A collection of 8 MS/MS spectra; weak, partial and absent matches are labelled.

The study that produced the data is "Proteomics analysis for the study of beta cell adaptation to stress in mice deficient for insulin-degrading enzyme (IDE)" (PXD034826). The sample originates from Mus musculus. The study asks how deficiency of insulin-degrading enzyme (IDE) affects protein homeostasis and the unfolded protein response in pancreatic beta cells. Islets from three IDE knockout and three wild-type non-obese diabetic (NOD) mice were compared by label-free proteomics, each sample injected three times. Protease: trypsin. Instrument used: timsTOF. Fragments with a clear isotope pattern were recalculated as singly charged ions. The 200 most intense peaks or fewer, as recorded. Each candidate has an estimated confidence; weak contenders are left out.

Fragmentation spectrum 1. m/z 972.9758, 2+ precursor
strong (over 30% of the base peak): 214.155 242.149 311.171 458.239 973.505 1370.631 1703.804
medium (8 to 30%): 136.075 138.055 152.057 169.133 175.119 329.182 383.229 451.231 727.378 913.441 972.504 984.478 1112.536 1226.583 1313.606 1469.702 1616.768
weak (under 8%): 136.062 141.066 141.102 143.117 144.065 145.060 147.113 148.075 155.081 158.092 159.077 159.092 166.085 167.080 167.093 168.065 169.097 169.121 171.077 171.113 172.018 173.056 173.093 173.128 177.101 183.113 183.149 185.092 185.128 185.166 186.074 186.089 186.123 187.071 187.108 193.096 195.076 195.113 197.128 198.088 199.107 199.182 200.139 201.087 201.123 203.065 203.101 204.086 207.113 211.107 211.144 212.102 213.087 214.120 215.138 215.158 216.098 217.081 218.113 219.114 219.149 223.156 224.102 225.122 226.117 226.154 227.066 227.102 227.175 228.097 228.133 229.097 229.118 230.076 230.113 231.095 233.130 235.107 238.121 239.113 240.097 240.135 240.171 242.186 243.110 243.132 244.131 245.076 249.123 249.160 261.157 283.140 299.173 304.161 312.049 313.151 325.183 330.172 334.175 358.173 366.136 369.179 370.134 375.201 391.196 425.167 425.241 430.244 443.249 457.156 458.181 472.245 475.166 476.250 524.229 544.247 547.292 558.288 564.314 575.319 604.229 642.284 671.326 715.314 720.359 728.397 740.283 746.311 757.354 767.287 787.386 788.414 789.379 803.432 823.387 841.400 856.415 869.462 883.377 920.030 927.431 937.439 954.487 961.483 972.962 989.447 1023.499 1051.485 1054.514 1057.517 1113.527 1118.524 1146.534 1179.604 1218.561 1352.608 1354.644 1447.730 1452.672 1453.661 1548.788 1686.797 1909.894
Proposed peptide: (cam)-AISFVGSNQAGEYIFER (prob. 70%)
Fragment ions: 136.08 (Imm-Y), 145.06 (int. GS), 158.09 (y1-NH3), 159.08 (int. GE-CO), 173.13 (int. IS-CO), 175.12 (y1), 183.11 (int. IS-H2O), 187.07 (int. GE), 201.12 (int. IS), 207.11 (int. SF-CO), 214.16 (a2), 215.16 (a2 iso1), 226.12 (int. VGS-H2O), 235.11 (int. SF), 242.15 (b2), 243.11 (int. NQ), 244.13 (int. VGS), 304.16 (y2), 311.17 (b3-H2O), 329.18 (b3), 334.18 (int. SFV), 358.17 (int. VGSN), 391.20 (int. SFVG), 451.23 (y3), 458.24 (b4-H2O), 476.25 (b4), 547.29 (y4-NH3), 564.31 (y4), 575.32 (b5), 727.38 (y5), 856.42 (y6), 913.44 (y7), 984.48 (y8), 1112.54 (y9), 1226.58 (y10), 1313.61 (y11), 1370.63 (y12), 1452.67 (y13-NH3), 1469.70 (y13), 1616.77 (y14), 1703.80 (y15)

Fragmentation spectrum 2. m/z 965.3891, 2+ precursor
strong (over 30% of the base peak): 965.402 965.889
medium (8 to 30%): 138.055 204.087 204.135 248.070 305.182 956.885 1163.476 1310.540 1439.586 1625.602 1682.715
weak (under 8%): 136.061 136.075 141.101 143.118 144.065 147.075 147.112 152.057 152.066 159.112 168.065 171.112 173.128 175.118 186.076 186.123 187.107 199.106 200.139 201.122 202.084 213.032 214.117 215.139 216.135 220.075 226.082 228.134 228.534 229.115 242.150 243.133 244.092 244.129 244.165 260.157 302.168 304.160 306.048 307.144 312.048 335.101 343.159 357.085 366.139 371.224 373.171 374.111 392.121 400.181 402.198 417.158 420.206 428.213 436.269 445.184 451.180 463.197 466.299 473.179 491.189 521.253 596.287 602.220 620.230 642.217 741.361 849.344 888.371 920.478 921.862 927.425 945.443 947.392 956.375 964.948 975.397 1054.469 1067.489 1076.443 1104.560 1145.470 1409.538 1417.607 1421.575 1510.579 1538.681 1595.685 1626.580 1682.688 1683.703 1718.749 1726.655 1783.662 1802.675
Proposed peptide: unknown

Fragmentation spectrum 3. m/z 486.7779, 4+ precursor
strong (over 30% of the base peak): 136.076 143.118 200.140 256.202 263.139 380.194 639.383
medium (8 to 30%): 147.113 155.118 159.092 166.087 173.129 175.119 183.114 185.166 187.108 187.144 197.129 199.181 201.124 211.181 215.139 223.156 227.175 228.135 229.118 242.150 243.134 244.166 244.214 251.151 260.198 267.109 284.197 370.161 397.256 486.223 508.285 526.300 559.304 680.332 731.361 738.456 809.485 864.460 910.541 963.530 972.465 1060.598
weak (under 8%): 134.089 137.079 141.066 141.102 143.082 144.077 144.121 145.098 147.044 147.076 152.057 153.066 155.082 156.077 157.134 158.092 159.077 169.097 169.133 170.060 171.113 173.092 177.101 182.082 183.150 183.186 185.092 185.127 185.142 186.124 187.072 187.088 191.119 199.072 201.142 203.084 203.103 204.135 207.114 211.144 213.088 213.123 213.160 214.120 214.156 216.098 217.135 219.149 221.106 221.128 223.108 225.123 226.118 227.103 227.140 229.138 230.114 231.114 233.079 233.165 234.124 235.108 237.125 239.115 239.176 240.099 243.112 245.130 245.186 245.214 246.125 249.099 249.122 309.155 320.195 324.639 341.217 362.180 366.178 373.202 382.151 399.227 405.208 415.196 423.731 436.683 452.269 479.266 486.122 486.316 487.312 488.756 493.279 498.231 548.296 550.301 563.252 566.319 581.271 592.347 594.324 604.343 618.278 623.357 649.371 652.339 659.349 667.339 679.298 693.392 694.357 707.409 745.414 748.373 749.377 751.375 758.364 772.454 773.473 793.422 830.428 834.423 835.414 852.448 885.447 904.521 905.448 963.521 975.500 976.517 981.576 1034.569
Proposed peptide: (cam)-LIDLHTNVATAVLEHIK (prob. 60%)
Fragment ions: 143.12 (a1), 144.12 (a1 iso1), 147.11 (y1), 171.11 (b1), 256.20 (a2), 260.20 (y2), 284.20 (b2), 320.20 (y5^2), 366.18 (int. DLH), 380.19 (int. LEH), 397.26 (y3), 399.23 (b3), 423.73 (b7-H2O^2), 479.27 (int. IDLH), 493.28 (int. LEHI), 508.29 (y4-H2O), 526.30 (y4), 559.30 (b10-H2O^2), 639.38 (y5), 649.37 (b5), 738.46 (y6), 809.49 (y7), 864.46 (b7), 910.54 (y8), 963.53 (b8), 981.58 (y9), 1034.57 (b9)

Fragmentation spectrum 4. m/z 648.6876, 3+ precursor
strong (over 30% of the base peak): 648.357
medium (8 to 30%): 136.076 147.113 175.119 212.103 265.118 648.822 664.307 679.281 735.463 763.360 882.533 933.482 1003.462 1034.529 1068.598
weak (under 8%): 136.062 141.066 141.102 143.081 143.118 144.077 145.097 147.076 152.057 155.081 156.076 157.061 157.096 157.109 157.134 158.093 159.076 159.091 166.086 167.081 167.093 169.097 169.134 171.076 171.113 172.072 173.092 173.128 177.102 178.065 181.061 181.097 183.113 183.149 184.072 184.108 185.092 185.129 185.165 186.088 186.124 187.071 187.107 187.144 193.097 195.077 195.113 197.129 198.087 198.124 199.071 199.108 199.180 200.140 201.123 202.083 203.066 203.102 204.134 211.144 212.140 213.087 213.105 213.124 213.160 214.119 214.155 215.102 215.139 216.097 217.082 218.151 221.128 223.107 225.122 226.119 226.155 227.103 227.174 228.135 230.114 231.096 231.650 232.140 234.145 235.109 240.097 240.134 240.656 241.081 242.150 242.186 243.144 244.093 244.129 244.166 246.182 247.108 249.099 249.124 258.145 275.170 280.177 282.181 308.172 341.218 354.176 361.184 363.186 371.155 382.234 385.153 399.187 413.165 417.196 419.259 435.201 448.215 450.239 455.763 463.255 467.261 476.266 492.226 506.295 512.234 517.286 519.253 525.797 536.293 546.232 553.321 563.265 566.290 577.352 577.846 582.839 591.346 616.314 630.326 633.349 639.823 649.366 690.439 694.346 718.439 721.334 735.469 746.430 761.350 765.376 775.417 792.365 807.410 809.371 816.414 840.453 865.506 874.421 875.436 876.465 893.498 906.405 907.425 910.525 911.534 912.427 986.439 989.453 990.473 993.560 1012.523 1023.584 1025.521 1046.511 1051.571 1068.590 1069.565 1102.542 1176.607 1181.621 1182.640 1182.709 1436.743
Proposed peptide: (cam)-RPNKPLFTGLVTQC(cam)QK (prob. 65%) or RPNK(cam)PLFTGLVTQC(cam)QK (prob. 5%)
Same sequence; the site is what is uncertain.
Fragment ions under the best match: 147.11 (y1), 258.15 (y2-NH3), 275.17 (y2), 382.23 (b6^2), 435.20 (y3), 455.76 (b7^2), 506.30 (b8^2), 525.80 (b9-H2O^2), 536.29 (b4-NH3), 546.23 (y4-NH3), 553.32 (b4), 563.27 (y4), 582.84 (b10-NH3^2), 591.35 (b10^2), 633.35 (b5-NH3), 664.31 (y5), 746.43 (b6-NH3), 876.47 (y7), 882.53 (a7), 893.50 (b7-NH3), 910.53 (b7), 911.53 (b7 iso1), 933.48 (y8), 993.56 (b8-H2O), 1034.53 (y9), 1051.57 (b9-NH3), 1068.60 (b9), 1181.62 (y10)

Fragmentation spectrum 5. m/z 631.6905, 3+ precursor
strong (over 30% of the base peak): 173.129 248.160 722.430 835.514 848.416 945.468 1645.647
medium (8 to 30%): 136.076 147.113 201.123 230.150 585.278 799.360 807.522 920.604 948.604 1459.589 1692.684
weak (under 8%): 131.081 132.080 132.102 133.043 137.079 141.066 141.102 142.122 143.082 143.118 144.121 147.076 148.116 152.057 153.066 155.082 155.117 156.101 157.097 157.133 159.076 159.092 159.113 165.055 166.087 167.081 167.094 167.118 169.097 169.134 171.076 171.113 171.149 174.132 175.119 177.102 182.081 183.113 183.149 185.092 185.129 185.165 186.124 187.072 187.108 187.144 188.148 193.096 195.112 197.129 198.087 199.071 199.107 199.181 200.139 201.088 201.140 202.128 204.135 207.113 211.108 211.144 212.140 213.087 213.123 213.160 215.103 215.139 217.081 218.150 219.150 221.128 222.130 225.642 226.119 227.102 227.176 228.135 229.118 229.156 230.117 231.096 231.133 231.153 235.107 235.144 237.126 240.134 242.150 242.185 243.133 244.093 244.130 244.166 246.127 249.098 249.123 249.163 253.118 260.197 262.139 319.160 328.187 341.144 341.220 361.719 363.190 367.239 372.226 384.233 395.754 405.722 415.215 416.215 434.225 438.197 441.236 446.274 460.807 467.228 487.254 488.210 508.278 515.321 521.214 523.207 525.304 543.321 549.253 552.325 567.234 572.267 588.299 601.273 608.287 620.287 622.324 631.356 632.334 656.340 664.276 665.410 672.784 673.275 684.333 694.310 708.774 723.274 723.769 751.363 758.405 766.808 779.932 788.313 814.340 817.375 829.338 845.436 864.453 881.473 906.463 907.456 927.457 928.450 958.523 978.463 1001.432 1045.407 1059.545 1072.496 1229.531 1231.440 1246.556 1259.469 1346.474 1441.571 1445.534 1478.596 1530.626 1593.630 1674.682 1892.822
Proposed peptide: IPVARVQALPTPTTN(deam)GTR (prob. 35%)
Fragment ions: 175.12 (y1), 183.15 (a2), 211.14 (b2), 384.23 (int. RVQ), 549.25 (y5), 807.52 (a8), 835.51 (b8), 848.42 (y8), 881.47 (y17-H2O^2), 920.60 (a9), 927.46 (y9-H2O), 928.45 (y9-NH3), 945.47 (y9), 948.60 (b9)

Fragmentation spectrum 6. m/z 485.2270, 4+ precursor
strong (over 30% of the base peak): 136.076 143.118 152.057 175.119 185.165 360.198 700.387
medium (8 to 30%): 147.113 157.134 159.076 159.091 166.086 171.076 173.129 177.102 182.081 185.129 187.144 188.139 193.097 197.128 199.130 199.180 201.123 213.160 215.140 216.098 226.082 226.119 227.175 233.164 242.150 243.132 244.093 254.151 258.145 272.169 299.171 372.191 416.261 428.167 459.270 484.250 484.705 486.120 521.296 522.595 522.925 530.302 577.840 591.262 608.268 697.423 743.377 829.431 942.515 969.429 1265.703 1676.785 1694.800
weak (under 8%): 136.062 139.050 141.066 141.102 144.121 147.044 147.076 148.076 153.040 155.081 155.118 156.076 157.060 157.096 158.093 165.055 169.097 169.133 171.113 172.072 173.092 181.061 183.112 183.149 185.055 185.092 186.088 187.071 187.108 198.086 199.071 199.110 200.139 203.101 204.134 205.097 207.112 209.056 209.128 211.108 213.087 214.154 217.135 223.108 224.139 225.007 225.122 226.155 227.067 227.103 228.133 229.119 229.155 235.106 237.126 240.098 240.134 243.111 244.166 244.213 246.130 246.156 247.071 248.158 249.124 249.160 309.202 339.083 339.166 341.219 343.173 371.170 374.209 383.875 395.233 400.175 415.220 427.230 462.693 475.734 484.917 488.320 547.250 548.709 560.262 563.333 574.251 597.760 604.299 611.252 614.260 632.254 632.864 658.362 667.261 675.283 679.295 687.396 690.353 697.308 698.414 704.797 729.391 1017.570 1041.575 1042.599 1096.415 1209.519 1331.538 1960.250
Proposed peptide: NEEDATELVGLAQAVNAR + a calcium ion in place of two protons (+37.947 Da) (site open) (prob. 40%)
Fragment ions: 158.09 (y1-NH3), 175.12 (y1), 216.10 (a2), 226.08 (b2-H2O), 227.07 (b2-NH3), 244.09 (b2), 246.16 (y2), 343.17 (y3-NH3), 360.20 (y3), 459.27 (y4), 530.30 (y5), 658.36 (y6), 729.39 (y7), 1096.42 (b10), 1676.79 (y16-H2O), 1694.80 (y16)

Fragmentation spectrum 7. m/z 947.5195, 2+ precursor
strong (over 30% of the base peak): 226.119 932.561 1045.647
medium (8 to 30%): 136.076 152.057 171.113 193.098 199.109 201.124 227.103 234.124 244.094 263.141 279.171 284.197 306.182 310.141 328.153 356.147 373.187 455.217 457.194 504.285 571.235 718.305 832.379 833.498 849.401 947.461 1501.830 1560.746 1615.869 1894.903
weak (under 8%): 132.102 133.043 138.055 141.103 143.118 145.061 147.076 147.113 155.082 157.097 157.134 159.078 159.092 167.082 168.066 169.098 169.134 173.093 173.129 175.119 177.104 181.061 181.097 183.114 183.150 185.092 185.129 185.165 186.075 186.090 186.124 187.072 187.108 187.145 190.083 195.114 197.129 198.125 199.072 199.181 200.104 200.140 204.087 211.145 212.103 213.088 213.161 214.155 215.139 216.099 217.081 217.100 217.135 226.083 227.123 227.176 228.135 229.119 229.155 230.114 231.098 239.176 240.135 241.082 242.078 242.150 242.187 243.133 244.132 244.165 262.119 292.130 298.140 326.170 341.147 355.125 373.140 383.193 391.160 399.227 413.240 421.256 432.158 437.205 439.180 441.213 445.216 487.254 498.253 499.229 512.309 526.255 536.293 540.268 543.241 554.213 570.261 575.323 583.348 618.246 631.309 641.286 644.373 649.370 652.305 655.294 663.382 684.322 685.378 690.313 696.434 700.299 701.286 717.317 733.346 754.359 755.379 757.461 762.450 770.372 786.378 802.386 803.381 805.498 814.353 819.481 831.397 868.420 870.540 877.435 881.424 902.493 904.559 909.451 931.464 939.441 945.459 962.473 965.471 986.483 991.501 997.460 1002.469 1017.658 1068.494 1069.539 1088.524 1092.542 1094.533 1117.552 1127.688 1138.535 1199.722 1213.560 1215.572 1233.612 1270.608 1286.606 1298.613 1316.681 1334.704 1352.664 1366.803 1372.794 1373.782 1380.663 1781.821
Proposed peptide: IGIVELAHVLPTEENFL (prob. 98%)
Mods: none | Molecular formula: C88H140N20O26 | Monoisotopic mass: 1893.0248 Da | Precursor error: -0.2 ppm | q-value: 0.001 | Protein's organism: Mus musculus | Specificity: one end was not made by the enzyme | Order taken from the database: I1-G2, V4-E5, L6-A7, P11-E13
Fragment ions: 132.10 (y1), 143.12 (a2), 171.11 (b2), 279.17 (y2), 284.20 (b3), 310.14 (int. PTE-H2O), 328.15 (int. PTE), 391.16 (int. ENF), 399.23 (int. GIVE), 413.24 (int. VELA), 421.26 (int. LAHV), 457.19 (int. PTEE), 512.31 (b5), 571.24 (int. PTEEN), 696.43 (b7), 718.31 (int. PTEENF), 805.50 (a8), 831.40 (y7-H2O), 832.38 (y7-NH3), 833.50 (b8), 849.40 (y7), 904.56 (a9), 932.56 (b9), 945.46 (y8-NH3), 1045.65 (b10), 1372.79 (b13), 1501.83 (b14), 1615.87 (b15)

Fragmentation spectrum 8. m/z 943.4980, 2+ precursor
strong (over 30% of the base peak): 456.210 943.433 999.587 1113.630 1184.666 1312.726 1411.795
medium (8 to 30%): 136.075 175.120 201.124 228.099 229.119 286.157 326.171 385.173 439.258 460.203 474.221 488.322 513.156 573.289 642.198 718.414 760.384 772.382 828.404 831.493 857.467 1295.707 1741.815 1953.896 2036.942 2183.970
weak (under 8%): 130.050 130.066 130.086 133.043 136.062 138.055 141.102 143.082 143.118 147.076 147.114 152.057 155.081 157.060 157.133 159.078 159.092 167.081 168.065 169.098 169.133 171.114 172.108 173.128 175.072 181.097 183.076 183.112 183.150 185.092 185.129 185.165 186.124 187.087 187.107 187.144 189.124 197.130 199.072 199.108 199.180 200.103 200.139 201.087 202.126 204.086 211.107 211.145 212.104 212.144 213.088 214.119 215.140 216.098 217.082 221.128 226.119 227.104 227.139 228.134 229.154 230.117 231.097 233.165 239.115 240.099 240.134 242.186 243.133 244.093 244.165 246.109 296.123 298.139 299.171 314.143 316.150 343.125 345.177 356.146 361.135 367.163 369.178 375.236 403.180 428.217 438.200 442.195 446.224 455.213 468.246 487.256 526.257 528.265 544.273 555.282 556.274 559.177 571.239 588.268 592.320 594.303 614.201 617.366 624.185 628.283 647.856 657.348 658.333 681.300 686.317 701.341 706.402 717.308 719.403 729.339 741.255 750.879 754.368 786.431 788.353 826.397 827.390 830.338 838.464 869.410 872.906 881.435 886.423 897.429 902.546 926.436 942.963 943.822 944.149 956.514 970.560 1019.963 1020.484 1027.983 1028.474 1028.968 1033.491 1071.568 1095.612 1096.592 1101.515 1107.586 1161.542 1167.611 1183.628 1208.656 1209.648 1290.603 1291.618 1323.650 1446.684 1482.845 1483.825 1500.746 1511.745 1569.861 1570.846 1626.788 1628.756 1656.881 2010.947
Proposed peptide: DISSAVQANPALTELSLR with an M+1 precursor (prob. 90%)
Mods: none | Molecular formula: C80H137N23O29 | Monoisotopic mass: 1883.9953 Da | Protein's organism: Mus musculus | Order taken from the database: D1-I2, P10-A11, S16-L17
Fragment ions: 141.10 (int. PA-CO), 143.12 (int. AV-CO), 147.08 (int. SS-CO), 157.06 (int. SS-H2O), 157.13 (int. AL-CO), 159.08 (int. SA), 169.10 (int. PA), 171.11 (int. AV), 172.11 (int. QA-CO), 175.07 (int. SS), 175.12 (y1), 185.13 (int. AL), 187.14 (int. LT-CO), 197.13 (int. LT-H2O), 200.10 (int. QA), 200.14 (int. VQ-CO), 201.12 (a2), 202.13 (a2 iso1), 211.11 (b2-H2O), 212.10 (int. NP), 213.09 (int. TE-H2O), 215.14 (int. LT), 228.10 (int. SSA-H2O), 228.13 (int. VQ), 229.12 (b2), 231.10 (int. TE), 243.13 (int. EL), 246.11 (int. SSA), 298.14 (b3-H2O), 299.17 (int. AVQ), 316.15 (b3), 345.18 (int. SSAV), 375.24 (y3), 385.17 (b4-H2O), 403.18 (b4), 446.22 (a5), 456.21 (b5-H2O), 474.22 (b5), 488.32 (y4), 555.28 (b6-H2O), 573.29 (b6), 617.37 (y5), 647.86 (y12-H2O^2), 706.40 (y13^2), 718.41 (y6), 772.38 (b8), 831.49 (y7), 869.41 (b9-NH3), 886.42 (b9), 999.59 (y9), 1095.61 (y10-H2O), 1113.63 (y10), 1167.61 (b12), 1184.67 (y11), 1295.71 (y12-NH3), 1312.73 (y12), 1411.80 (y13), 1482.85 (y14), 1569.86 (y15)